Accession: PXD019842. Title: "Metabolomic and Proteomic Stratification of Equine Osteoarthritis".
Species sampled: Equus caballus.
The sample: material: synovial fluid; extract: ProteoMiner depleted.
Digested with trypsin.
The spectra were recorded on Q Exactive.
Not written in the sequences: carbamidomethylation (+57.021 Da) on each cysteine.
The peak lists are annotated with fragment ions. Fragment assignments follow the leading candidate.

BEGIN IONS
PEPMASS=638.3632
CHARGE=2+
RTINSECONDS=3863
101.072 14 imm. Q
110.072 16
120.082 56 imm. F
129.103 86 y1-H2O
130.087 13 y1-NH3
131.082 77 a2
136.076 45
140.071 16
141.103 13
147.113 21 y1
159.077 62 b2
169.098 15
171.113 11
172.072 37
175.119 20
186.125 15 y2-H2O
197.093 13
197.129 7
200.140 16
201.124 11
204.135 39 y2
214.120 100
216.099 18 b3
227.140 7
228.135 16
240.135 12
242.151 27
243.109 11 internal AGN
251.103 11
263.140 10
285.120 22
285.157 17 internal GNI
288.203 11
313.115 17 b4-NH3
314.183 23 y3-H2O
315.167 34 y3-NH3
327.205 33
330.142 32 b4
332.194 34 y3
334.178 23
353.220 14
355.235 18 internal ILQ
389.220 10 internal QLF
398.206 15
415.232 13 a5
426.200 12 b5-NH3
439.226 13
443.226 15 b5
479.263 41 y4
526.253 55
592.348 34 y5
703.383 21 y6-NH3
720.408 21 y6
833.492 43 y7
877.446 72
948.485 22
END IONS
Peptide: SAGNILQLFQGK - confident
PTMs: none; Monoisotopic mass: 1274.6983 Da; Cleavages seen: 10 of 11; Observed mass: 1274.712 Da